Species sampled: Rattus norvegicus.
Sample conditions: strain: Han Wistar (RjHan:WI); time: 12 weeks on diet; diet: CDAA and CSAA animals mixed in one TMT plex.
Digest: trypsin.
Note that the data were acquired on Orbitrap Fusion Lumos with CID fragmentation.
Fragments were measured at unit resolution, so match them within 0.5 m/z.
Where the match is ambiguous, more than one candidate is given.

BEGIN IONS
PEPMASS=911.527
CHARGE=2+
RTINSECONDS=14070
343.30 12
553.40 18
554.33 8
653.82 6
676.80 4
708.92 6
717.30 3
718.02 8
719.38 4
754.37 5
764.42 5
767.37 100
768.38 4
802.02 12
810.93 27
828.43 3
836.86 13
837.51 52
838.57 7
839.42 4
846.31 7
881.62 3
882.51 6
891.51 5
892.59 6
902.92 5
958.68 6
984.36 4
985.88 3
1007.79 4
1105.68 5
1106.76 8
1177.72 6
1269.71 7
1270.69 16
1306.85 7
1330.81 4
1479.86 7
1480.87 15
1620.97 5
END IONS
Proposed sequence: (tmt)-IPLPTSAPVAEQVSAL (good, 85%)
Formula: C80[13C]4H141N18[15N]O25
Calculated mass: 1821.0451 Da
Matched intensity: 20%
Bonds covered: 4 of 15
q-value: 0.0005
Species: Rattus norvegicus
Measured neutral mass: 1821.039 Da
Cleavage: one end was not made by the enzyme
Assigned peaks:
* 717.30 = y7
* 1269.71 = y13
* 1479.86 = y15 +PL
* 343.30 = b1 +(tmt)-I
* 553.40 = b3 +PL
* 838.57 = b6 +PTS
* 1105.68 = b9 +APV
* 891.51 = b7-18
* 892.59 = b7-17
* 881.62 = a7
* 554.33 = b3 13C
* 839.42 = b6 13C